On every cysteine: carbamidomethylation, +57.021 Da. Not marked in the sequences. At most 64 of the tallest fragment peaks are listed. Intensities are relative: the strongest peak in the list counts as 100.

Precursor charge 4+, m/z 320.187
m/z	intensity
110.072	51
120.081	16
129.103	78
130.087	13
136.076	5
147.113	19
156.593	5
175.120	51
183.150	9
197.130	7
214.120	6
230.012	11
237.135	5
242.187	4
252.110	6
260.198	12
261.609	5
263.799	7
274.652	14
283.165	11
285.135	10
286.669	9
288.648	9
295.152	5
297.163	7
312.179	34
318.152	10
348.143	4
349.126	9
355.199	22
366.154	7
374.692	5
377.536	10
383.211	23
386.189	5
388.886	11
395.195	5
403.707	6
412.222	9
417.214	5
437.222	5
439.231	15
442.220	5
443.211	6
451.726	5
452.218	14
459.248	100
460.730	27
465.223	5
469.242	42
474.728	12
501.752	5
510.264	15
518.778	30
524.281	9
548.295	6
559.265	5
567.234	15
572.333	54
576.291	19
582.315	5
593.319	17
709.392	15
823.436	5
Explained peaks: y1 +R at 175.120, y2 +H at 312.179, y2++ at 156.593, y3 +F at 459.248, y4 +L at 572.333, y4++ at 286.669, y5 +H at 709.392, y5++ at 355.199, y5+++ at 237.135, y6 +N at 823.436, y6++ at 412.222, y7++ +N at 469.242, y8++ +V at 518.778, y9+++ +K at 388.886, b2 +IK at 242.187, y2-NH3 at 295.152, y3-NH3 at 442.220, y6-NH3++ at 403.707, y7-NH3++ at 460.730, y8-NH3++ at 510.264, internal-VN at 214.120, internal-NH at 252.110, internal-FH at 285.135, internal-NNH at 366.154, internal-VNNH at 465.223, Imm-H at 110.072, Imm-F at 120.081
Best match: IKVNNHLFHR
Confidence: secure
Modified residues: none
Elemental formula: C58H92N20O13
Theoretical neutral mass: 1276.7153 Da
Explained intensity: 57%
Bonds covered: 9 of 9
Organism: Homo sapiens

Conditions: The sample was sourced from Homo sapiens. The enzyme used for digestion was trypsin. The fragmentation method was HCD.